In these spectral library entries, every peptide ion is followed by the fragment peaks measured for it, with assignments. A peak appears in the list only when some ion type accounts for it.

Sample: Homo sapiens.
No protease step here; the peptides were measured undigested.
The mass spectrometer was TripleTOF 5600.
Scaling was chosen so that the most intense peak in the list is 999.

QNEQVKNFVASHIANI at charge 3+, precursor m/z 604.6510
1811.936 | 999 prec+
1680.824 | 102 b15+
1663.818 | 608 b15-NH3+
1662.836 | 125 b15-H2O+
1569.825 | 115 y14+
1566.807 | 184 b14+
1549.763 | 166 b14-NH3+
1364.669 | 242 b12-H2O+
971.454 | 394 b8-NH3+
841.418 | 311 b7+
840.924 | 141 b15++
824.461 | 176 y8+
824.398 | 126 b7-NH3+
725.387 | 582 y7+
708.375 | 121 y7-NH3+
654.353 | 95 y6+
567.320 | 84 y5+
483.185 | 338 b4-NH3+
482.193 | 142 b4-H2O+
409.221 | 228 internal-ASHI
372.154 | 195 b3+
355.125 | 239 b3-NH3+
354.141 | 103 b3-H2O+
246.144 | 183 y2+
229.119 | 110 y2-NH3+
226.084 | 139 b2-NH3+
120.083 | 236 immonium F
110.074 | 323 immonium H
Confidence: confident

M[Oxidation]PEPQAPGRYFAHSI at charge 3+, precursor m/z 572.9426
1716.810 | 999 prec+
1569.767 | 94 y14+
1472.736 | 59 y13+
1343.680 | 289 y12+
1343.625 | 55 b12-H2O+
1325.674 | 110 y12-H2O+
1297.631 | 159 b12-CH4SO+
1118.573 | 57 y10+
1100.555 | 39 y10-H2O+
1047.536 | 137 y9+
916.459 | 61 b9-CH4SO+
692.352 | 37 internal-PGRYFA
567.274 | 52 prec-NH3+++
551.947 | 86 prec-CH4SO+++ 13C
551.612 | 57 prec-CH4SO+++
535.248 | 52 b5-CH4SO+
374.136 | 168 b3+
356.195 | 46 y3+
338.181 | 39 y3-H2O+
310.138 | 147 b3-CH4SO+
297.155 | 76 internal-PQA
245.094 | 147 b2+
226.117 | 167 internal-APG
219.133 | 97 y2+
181.097 | 126 b2-CH4SO+
110.073 | 228 immonium H
Confidence: confident

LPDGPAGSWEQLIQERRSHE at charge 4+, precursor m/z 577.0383
2192.047 | 99 y19+
1979.985 | 58 y17+
1754.853 | 167 y14+
1697.838 | 93 y13+
1610.796 | 385 y12+
1424.738 | 985 y11+
1406.691 | 217 y11-H2O+
1295.672 | 999 y10+
1278.645 | 88 y10-NH3+
1277.668 | 76 y10-H2O+
1167.624 | 389 y9+
1138.520 | 63 b11+
1054.539 | 153 y8+
1010.457 | 72 b10+
924.414 | 68 y7-NH3+
881.412 | 229 b9+
863.412 | 108 b9-H2O+
695.349 | 260 b8+
684.347 | 95 y5+
677.332 | 111 b8-H2O+
608.310 | 99 b7+
580.310 | 114 a7+
551.283 | 71 b6+
270.110 | 68 internal-PDG
159.094 | 320 immonium W
Confidence: confident